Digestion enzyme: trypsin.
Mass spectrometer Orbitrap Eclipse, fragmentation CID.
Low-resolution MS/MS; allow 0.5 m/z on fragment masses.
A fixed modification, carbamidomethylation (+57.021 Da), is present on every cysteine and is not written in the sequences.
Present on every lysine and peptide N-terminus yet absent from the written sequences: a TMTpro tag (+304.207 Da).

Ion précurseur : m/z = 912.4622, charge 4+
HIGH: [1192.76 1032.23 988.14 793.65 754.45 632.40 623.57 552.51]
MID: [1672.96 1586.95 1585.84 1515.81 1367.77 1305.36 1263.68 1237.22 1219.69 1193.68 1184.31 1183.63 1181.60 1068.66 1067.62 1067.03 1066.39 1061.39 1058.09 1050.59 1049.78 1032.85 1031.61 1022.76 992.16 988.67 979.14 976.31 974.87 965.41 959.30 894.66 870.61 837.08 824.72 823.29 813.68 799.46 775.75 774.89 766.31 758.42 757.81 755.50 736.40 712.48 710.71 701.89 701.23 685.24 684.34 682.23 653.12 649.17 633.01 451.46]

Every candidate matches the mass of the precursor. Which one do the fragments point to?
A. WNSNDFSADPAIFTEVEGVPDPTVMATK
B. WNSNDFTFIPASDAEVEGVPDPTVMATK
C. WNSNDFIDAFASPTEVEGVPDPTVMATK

Pick C, WNSNDFIDAFASPTEVEGVPDPTVMATK.

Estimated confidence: very high, 99%
Peak annotations:
y1: 451.46
y2: 552.51
y3: 623.57
y9(2+): 632.40
y10(2+): 682.23
y11(2+): 710.71
y4: 754.45
y4 isotope: 755.50
b11(2+): 793.65
y13(2+): 824.72
b12(2+): 837.08
y16-H2O(2+): 979.14
y16(2+): 988.14
y17-H2O(2+): 1022.76
y17(2+): 1031.61
y18(2+): 1067.03
b7: 1181.60
b19-H2O(2+): 1183.63
b19(2+): 1192.76
y9: 1263.68
b9: 1367.77
b11: 1585.84
b11 isotope: 1586.95
b12: 1672.96